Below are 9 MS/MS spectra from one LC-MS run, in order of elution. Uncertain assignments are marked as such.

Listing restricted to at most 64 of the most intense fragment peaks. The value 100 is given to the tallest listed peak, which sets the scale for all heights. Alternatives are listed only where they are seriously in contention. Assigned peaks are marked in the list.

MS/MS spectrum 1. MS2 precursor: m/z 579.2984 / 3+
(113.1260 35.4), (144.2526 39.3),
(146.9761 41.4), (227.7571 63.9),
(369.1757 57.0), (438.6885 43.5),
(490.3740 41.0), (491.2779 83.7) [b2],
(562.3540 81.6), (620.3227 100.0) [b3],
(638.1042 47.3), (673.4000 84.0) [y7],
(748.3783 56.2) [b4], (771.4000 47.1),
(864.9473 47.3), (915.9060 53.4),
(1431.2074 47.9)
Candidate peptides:
#1 [TMTpro]-DAEQEGEGGGIITR (highly likely)
Mass error: +1.4 ppm | Bonds covered: 4 of 13 | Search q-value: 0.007 | Measured neutral mass: 1734.873 Da

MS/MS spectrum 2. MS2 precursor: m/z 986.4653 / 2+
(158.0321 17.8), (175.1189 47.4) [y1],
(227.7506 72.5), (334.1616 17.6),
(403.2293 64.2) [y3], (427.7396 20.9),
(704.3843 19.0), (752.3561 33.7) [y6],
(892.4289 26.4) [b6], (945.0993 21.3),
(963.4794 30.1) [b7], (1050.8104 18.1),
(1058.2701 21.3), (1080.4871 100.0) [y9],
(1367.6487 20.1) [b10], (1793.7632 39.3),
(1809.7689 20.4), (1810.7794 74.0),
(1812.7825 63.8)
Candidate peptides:
#1 [TMTpro]-SANAEDAQEFSDVER (highly likely)
Mass error: +0.9 ppm | Bonds covered: 6 of 14 | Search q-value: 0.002 | Measured neutral mass: 1970.916 Da

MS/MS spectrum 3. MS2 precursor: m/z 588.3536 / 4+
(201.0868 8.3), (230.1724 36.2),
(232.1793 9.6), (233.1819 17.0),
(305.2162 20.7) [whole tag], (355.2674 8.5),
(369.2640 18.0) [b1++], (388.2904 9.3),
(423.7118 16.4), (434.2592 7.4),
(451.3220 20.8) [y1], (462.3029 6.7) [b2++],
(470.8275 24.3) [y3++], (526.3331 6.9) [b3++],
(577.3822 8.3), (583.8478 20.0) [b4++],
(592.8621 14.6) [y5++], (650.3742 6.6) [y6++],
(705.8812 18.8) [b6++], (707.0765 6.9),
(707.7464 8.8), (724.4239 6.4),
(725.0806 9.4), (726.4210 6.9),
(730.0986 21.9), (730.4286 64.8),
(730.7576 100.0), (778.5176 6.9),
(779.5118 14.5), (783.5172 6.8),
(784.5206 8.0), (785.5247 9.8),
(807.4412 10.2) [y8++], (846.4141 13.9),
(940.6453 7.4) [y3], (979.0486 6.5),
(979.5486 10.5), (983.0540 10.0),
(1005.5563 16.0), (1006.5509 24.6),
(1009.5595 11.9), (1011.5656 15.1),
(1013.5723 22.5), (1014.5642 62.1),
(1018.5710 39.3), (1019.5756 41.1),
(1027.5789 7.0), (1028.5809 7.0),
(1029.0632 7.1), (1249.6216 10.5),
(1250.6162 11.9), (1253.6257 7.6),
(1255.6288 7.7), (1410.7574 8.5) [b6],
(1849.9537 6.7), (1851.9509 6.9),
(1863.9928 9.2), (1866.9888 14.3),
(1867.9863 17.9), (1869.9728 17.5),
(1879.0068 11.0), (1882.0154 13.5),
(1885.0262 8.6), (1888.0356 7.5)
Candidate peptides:
#1 [TMTpro]-K[TMTpro]WQDEDGK[TMTpro]K[TMTpro] (almost certain)
Mass error: +2.3 ppm | Bonds covered: 6 of 8 | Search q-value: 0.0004 | Measured neutral mass: 2349.385 Da

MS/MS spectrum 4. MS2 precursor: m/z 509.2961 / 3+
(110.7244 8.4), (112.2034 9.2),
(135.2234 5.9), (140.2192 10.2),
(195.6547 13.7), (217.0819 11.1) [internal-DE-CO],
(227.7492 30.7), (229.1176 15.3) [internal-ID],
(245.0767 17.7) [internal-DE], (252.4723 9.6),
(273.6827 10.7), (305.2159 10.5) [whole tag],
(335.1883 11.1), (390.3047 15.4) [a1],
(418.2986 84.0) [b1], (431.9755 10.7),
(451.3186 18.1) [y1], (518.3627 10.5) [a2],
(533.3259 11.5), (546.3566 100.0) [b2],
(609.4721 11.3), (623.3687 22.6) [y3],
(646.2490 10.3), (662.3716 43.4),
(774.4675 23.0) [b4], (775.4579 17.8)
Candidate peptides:
#1 [TMTpro]-IQIDEDGK[TMTpro] (almost certain)
Mass error: +1.3 ppm | Bonds covered: 5 of 7 | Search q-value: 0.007 | Measured neutral mass: 1524.866 Da

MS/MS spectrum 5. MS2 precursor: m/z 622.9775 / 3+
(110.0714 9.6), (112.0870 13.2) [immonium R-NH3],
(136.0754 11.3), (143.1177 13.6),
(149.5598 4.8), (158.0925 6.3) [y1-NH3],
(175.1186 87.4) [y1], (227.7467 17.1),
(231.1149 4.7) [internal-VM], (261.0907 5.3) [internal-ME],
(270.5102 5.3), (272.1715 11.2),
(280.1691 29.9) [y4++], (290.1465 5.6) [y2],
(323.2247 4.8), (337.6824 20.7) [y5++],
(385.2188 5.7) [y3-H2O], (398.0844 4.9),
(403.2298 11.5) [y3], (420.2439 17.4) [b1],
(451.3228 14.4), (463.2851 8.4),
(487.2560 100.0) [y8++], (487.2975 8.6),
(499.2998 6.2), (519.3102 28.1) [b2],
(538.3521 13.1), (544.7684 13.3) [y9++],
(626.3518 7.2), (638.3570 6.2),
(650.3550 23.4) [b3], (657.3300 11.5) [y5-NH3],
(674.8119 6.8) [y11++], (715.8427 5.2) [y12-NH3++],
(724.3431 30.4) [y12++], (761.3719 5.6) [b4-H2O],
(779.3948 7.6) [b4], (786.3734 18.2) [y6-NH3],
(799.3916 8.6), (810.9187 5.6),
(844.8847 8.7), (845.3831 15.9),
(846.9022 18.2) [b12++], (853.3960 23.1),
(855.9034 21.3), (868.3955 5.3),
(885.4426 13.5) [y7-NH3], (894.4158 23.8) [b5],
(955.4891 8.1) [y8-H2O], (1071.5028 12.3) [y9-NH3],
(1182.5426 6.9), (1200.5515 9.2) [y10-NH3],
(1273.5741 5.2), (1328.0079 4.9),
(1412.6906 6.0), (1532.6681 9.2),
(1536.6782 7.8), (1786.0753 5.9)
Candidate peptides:
#1 [TMTpro]-DVMEDAVEDRLDR (almost certain)
Mass error: -0.4 ppm | Bonds covered: 10 of 12 | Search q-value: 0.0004 | Measured neutral mass: 1865.911 Da

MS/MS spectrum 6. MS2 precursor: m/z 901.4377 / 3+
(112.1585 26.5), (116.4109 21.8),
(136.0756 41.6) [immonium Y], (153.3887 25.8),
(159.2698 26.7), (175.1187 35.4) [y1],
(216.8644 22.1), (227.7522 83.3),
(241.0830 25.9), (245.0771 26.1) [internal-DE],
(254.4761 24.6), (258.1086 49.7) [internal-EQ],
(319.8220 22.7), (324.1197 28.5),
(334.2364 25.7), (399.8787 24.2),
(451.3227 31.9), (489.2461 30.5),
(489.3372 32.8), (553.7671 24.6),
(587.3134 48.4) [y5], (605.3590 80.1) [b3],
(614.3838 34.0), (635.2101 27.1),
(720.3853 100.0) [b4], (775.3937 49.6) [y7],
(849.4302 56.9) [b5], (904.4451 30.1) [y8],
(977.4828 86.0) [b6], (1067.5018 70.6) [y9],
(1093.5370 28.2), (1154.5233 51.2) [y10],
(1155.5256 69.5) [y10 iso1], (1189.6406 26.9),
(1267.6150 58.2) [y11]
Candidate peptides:
#1 [TMTpro]-NSVDEQEETVISYESTPEVSR (almost certain)
Mass error: +0.8 ppm | Bonds covered: 11 of 20 | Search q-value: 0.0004 | Measured neutral mass: 2701.291 Da

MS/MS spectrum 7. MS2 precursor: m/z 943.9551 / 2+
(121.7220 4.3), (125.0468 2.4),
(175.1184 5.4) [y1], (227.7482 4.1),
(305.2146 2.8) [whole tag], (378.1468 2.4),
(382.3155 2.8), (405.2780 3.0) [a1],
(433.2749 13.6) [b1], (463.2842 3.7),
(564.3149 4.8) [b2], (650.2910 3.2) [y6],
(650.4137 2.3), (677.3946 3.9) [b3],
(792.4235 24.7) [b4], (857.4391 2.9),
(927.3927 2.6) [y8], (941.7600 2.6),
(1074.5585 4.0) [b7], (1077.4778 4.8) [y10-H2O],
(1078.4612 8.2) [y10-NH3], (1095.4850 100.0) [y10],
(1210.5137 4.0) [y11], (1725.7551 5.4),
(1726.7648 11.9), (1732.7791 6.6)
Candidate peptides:
#1 [TMTpro]-QMLDPANYGTGMER (almost certain)
Mass error: -1.6 ppm | Bonds covered: 8 of 13 | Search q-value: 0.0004 | Measured neutral mass: 1885.896 Da

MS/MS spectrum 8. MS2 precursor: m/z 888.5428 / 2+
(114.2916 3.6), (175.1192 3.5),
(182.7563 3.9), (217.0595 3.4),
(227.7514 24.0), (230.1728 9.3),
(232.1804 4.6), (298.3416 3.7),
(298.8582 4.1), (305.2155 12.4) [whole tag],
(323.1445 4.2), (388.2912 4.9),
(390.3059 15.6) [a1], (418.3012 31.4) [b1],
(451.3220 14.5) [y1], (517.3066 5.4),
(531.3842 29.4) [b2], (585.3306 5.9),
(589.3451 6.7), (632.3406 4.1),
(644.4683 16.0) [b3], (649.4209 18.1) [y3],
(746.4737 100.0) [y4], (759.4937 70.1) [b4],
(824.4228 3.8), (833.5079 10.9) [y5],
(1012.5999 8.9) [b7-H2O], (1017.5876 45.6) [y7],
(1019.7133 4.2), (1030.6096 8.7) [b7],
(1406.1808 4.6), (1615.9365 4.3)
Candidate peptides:
#1 [TMTpro]-LLLDPSSPPTK[TMTpro] (almost certain)
Mass error: +1.2 ppm | Bonds covered: 8 of 10 | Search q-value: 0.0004 | Measured neutral mass: 1775.071 Da

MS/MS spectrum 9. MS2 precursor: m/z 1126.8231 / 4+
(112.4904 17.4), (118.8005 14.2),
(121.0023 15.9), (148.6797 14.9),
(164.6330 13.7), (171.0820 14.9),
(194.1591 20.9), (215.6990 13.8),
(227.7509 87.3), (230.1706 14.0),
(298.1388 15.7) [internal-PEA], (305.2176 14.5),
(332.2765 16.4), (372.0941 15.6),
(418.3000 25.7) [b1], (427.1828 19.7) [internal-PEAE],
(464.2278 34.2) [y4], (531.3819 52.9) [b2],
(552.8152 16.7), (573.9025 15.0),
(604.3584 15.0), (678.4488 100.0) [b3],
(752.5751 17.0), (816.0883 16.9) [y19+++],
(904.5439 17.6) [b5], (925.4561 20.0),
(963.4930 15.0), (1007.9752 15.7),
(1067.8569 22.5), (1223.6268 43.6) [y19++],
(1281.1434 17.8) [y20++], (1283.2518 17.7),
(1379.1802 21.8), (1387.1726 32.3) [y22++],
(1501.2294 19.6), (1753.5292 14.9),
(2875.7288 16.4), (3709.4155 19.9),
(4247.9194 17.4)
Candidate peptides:
#1 [TMTpro]-LLFPEAEAEAENLPDDK[TMTpro]PQQPTRPQEQSTGDTMGR (about even)
Measured neutral mass: 4503.263 Da

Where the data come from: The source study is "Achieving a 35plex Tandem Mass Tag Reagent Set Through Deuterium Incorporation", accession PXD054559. The analysed material came from Homo sapiens. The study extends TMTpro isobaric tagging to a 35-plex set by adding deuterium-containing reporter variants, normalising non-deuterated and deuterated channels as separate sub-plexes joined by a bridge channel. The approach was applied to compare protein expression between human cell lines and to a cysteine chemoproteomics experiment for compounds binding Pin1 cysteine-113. Proteins were digested with trypsin. These are HCD spectra.